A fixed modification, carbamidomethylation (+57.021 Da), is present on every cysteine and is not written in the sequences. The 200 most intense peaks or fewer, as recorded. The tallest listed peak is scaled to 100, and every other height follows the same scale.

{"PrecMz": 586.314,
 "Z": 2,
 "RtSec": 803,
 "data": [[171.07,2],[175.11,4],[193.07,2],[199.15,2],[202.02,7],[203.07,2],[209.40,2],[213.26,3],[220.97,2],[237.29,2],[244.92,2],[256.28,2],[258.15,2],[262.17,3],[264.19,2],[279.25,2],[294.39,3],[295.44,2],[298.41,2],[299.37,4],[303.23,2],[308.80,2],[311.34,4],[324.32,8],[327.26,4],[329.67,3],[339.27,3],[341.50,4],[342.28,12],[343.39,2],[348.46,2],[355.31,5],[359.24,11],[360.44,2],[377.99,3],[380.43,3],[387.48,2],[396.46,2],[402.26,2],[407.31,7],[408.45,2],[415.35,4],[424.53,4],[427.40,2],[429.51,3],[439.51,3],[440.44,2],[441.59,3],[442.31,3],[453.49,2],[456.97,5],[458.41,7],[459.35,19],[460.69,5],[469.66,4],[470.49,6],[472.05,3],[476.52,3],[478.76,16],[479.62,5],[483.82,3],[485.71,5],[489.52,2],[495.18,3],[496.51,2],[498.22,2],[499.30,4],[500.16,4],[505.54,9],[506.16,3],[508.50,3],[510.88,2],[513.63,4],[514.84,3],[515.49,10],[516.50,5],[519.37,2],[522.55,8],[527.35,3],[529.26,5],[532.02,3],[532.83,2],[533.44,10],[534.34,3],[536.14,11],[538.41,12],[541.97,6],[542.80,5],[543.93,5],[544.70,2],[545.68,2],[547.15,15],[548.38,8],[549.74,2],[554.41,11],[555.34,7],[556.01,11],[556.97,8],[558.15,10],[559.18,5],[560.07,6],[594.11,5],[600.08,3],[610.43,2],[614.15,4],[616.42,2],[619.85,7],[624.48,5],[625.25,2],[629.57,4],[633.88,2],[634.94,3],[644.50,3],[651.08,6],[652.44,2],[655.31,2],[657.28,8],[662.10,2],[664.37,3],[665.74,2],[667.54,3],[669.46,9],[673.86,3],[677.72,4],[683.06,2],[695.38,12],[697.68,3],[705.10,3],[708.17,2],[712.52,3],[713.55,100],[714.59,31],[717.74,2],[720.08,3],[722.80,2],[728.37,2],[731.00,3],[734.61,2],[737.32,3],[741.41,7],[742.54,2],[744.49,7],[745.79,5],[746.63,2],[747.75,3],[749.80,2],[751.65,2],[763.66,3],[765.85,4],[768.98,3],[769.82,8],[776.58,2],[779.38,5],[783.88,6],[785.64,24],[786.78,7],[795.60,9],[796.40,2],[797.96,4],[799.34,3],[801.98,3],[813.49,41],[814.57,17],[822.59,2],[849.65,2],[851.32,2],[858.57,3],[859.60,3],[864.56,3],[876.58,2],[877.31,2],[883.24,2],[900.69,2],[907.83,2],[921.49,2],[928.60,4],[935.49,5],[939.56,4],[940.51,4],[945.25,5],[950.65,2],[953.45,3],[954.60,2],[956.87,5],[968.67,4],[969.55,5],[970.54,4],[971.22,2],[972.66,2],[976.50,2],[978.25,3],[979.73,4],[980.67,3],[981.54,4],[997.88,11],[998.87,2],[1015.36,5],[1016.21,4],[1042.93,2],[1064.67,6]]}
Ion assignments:
262.17 y2
359.24 y3
458.41 y4
515.49 y5
713.55 y7
478.76 y9++
536.14 y10++
303.23 b3
459.35 b4
657.28 b6
813.49 b8
342.28 y3-NH3
199.15 b2-NH3
442.31 b4-NH3
538.41 b5-H2O
795.60 b8-H2O
360.44 y3 iso1
516.50 y5 iso1
714.59 y7 iso1
814.57 b8 iso1
Proposed peptides:
- TNSRPTGVPSR (99%)
Elemental formula: C47H82N18O17
Calculated mass: 1170.6105 Da
Explained intensity: 32%
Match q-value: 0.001
Precursor neutral mass: 1170.613 Da
Order taken from the database: P5-T6, S10-R11

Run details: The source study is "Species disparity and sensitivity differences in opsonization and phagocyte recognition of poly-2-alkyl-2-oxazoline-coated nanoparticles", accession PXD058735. Nanoparticles incubated in serum, washed; bound proteins reduced, alkylated, trypsin digested, C18 desalted; nano-LC (3-40% ACN) on LTQ-Orbitrap XL, data-dependent acquisition with top-4 ion-trap CID MS/MS. Digestion enzyme: trypsin. Acquired with CID fragmentation. Expect fragment mass errors of up to 0.5 m/z.